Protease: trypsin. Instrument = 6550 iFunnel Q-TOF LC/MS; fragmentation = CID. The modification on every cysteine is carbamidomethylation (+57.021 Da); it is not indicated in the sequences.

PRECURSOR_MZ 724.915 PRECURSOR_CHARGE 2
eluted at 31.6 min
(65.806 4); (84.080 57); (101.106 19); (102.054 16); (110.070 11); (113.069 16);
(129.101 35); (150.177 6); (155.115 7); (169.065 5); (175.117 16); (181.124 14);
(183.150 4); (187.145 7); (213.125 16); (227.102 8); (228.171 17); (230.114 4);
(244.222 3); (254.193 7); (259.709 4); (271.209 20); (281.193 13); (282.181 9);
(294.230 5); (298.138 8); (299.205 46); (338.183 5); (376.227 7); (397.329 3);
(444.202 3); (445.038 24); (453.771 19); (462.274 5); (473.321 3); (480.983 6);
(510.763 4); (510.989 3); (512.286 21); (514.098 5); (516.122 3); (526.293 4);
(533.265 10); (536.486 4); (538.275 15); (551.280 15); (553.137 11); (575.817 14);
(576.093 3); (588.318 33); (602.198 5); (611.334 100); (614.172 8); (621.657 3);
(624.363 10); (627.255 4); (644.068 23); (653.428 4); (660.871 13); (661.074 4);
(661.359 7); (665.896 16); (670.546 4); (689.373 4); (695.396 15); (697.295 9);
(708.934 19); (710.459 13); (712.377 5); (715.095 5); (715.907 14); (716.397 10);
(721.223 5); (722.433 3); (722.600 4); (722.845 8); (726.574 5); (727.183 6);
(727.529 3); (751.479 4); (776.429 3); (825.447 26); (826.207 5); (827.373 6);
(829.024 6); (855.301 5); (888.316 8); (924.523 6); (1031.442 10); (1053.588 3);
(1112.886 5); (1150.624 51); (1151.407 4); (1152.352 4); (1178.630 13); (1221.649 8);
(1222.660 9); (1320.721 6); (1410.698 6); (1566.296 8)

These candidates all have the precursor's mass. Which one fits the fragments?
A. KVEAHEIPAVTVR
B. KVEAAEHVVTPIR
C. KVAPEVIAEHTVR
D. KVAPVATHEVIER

C
A count of matched b and y ions gives 7 for A, 6 for B, 16 for C and 10 for D.

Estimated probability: 99%
Peak identities:
175.117,y1
512.286,y4
712.377,y6
825.447,y7
924.523,y8
1053.588,y9
1150.624,y10
575.817,y10++
1221.649,y11
611.334,y11++
1320.721,y12
660.871,y12++
228.171,b2
299.205,b3
624.363,b6
588.318,b11++
281.193,b3-H2O
282.181,b3-NH3
101.106,a1
271.209,a3
715.907,parent-H2O++
716.397,parent-NH3++
227.102,int(PE)
298.138,int(APE)
338.183,int(HTV)
84.080,imm K-NH3
102.054,imm E
110.070,imm H
1222.660,y11 isotope